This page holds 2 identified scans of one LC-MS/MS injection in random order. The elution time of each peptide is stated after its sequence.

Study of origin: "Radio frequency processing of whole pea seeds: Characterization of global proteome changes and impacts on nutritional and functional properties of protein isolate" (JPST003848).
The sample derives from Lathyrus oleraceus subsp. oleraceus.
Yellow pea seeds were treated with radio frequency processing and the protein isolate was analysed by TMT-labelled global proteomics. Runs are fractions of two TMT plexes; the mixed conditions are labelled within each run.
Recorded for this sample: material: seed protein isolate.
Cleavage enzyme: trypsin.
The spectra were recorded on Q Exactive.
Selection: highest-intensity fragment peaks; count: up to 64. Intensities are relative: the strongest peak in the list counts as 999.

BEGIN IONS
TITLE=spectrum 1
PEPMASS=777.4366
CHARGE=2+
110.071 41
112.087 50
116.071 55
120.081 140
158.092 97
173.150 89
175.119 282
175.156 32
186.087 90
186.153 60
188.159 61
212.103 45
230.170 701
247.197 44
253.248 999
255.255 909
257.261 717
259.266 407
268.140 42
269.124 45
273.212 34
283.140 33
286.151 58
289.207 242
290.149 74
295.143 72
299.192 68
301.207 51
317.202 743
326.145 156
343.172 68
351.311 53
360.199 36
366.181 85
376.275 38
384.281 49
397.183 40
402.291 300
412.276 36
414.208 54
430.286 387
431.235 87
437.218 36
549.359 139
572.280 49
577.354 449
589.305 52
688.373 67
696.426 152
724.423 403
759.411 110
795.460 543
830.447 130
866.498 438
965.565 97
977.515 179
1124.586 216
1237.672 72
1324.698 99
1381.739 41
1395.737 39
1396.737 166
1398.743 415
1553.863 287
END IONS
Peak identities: 175.119 = y1 +R, 360.199 = y3 +GQ, 431.235 = y4 +A, 589.305 = y6 +GT, 688.373 = y7 +V, 759.411 = y8 +A, 830.447 = y9 +A, 977.515 = y10 +F, 1124.586 = y11 +F, 1237.672 = y12 +I, 317.202 = b1 +(tmt)-S, 430.286 = b2 +I, 577.354 = b3 +F, 724.423 = b4 +F, 795.460 = b5 +A, 866.498 = b6 +A, 965.565 = b7 +V, 158.092 = y1-17, 286.151 = y2-17, 343.172 = y3-17, 414.208 = y4-17, 572.280 = y6-17, 412.276 = b2-18, 289.207 = a1, 402.291 = a2, 549.359 = a3, 696.426 = a4, 1553.863 = parent, 186.087 = internal GQ, 290.149 = internal FAA, 295.143 = internal FF, 366.181 = internal FFA, 437.218 = internal FFAA, 112.087 = R-17 immonium, 120.081 = F immonium, 230.170 = tag ion
Top candidate: (tmt)-SIFFAAVGTAGQR (99%)
tR = 62.0 min

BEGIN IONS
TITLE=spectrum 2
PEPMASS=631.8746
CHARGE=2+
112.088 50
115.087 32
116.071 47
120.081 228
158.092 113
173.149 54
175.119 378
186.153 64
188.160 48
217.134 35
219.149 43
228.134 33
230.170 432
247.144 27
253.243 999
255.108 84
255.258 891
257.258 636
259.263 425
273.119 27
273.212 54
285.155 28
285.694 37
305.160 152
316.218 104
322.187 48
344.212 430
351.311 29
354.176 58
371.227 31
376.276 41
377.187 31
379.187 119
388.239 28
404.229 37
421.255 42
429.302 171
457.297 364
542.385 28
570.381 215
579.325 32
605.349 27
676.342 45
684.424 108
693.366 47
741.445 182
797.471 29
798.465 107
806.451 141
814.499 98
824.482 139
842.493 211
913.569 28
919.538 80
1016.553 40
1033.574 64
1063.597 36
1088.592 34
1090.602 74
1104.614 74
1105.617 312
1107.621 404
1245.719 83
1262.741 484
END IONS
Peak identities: 175.119 = y1 +R, 322.187 = y2 +F, 421.255 = y3 +V, 579.325 = y5 +GT, 693.366 = y6 +N, 806.451 = y7 +L, 919.538 = y8 +I, 344.212 = b1 +(tmt)-N, 457.297 = b2 +I, 570.381 = b3 +L, 684.424 = b4 +N, 741.445 = b5 +G, 842.493 = b6 +T, 158.092 = y1-17, 305.160 = y2-17, 404.229 = y3-17, 676.342 = y6-17, 824.482 = b6-18, 316.218 = a1, 429.302 = a2, 542.385 = a3, 814.499 = a6, 1262.741 = parent, 255.108 = internal NGT-18, 273.119 = internal NGT, 285.155 = internal LNG, 112.088 = R-17 immonium, 120.081 = F immonium, 230.170 = tag ion
Top candidate: (tmt)-NILNGTVFR (99%)
tR = 55.1 min